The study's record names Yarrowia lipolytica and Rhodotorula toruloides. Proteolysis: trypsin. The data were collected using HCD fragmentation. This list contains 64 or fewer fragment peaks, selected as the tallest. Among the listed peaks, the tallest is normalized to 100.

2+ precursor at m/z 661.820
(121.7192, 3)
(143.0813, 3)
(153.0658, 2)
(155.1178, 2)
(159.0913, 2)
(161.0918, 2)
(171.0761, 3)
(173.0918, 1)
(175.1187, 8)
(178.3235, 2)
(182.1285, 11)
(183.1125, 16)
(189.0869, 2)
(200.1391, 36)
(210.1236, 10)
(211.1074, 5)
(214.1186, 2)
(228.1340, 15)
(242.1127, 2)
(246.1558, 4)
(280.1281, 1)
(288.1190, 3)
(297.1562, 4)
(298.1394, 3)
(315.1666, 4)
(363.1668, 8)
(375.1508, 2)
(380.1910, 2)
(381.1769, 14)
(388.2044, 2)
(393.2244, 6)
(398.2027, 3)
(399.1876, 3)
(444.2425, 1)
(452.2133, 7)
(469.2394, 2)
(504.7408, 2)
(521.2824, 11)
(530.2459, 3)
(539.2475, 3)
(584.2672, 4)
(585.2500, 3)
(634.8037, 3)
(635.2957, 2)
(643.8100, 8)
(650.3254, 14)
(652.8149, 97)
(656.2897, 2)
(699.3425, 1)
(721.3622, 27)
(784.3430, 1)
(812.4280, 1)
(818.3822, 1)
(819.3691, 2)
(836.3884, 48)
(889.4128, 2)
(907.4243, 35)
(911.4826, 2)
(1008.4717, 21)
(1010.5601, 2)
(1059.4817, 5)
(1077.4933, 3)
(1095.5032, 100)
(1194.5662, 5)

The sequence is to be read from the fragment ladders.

The precursor ion (m/z 661.820, charge 2+) has a neutral mass of 1321.625 Da.

y ions, from the C-terminus, starting at water plus a proton (19.018):
y1 175.1187: +156.1009 = R
y2 246.1558: +71.0371 = A
y3 393.2244: +147.0686 = F
y4 521.2824: +128.0580 = Q
y5 650.3254: +129.0430 = E
y6 721.3622: +71.0368 = A
y7 836.3884: +115.0262 = D
y8 907.4243: +71.0359 = A
y9 1008.4717: +101.0474 = T
y10 1095.5032: +87.0315 = S
y11 1194.5662: +99.0630 = V
Final y -> MH+: 128.07 = Q

b series, read from the N-terminus, starting from a proton (1.007):
b2 228.1340: +227.1267 = a mass that would fit A + R, or L/I + N, or Q + V
b3 315.1666: +87.0326 = S
b(n) 1077.4933: +762.3267 = a gap, left open
Remaining mass between the last b ion and MH+ - H2O: 227.13 = a mass that would fit A + R, or L/I + N, or Q + V

The match is QVSTADAEQFAR (calculated mass 1321.626 Da).

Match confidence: confident, 99%
Identified fragments: internal ST-28 (161.09), internal ST-18 (171.08), internal TA (173.09), y1 (175.12), internal ST (189.09), a2 (200.14), b2-18 (210.12), b2-17 (211.11), b2 (228.13), y2 (246.16), internal TAD (288.12), b3-18 (297.16), b3-17 (298.14), b3 (315.17), internal STAD (375.15), y3 (393.22), b4-18 (398.20), b4-17 (399.19), b5-18 (469.24), y9^2+ (504.74), y4 (521.28), y10-18^2+ (539.25), b6-18 (584.27), b6-17 (585.25), y5 (650.33), p-18^2+ (652.81), b7-17 (656.29), y6 (721.36), b8-18 (784.34), y7-18 (818.38), y7-17 (819.37), y7 (836.39), y8-18 (889.41), y8 (907.42), y9 (1008.47), b10-18 (1059.48), b10 (1077.49), y10 (1095.50), y11 (1194.57)